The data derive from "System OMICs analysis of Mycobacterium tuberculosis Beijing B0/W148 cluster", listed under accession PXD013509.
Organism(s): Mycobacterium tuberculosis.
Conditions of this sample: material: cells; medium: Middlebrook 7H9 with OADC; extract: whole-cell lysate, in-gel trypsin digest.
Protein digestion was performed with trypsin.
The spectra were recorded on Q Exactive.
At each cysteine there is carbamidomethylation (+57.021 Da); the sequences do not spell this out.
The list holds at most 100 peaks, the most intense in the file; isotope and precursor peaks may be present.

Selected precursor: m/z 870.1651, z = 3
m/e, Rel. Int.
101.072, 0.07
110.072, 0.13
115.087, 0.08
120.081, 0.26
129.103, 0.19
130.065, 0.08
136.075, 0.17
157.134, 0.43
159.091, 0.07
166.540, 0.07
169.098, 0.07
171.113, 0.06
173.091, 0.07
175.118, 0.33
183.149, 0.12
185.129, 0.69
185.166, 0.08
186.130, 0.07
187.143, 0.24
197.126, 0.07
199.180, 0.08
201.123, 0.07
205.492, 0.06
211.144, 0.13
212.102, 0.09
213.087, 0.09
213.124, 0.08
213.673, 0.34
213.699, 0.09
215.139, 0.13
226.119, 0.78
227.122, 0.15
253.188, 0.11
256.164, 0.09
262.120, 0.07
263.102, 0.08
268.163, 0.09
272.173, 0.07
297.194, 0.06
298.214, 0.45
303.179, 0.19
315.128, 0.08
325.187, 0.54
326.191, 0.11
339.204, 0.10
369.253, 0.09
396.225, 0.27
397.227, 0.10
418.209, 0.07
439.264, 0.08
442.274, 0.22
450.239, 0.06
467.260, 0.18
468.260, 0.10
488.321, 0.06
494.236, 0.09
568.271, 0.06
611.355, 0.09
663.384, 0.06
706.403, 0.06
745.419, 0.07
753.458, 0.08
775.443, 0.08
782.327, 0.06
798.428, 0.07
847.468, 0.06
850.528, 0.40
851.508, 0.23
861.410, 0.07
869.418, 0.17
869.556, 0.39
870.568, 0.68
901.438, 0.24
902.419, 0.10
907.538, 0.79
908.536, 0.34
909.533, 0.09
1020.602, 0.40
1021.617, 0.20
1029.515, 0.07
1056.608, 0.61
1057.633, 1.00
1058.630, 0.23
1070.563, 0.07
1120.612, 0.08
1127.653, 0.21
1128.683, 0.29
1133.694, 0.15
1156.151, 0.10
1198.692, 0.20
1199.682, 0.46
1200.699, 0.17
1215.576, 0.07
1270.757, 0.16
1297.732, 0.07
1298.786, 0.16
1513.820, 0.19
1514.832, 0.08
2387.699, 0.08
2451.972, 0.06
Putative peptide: ALIATGEQVLVNEHLIGPPPATVIR
Estimated confidence: confident, 99%
Monoisotopic mass: 2607.4748 Da
Error: -0.5 ppm
Share of listed intensity explained: 30%
Bond coverage: 12 of 24
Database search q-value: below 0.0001
Neutral mass: 2607.473 Da
Order not shown by the fragments: A1-L2, T5-V11, N12-E13, P19-A21, T22-I24
Ions assigned: 907.538 y9, 185.129 b2, 298.214 b3, 157.134 a2, 1020.602 y10, 850.528 y8, 908.536 y9 iso1, 175.118 y1, 1513.820 y14, 1270.757 y12, 1133.694 y11, 110.072 imm. H, 1156.151 y22^2+, 369.253 b4, 909.533 y9 iso2, 494.236 int. NEHL, 268.163 int. IGP, 1514.832 y14 iso1, 315.128 int. GEQ, 753.458 y7, 1120.612 y21^2+, 186.130 b2 iso1, 101.072 imm. Q, 488.321 y4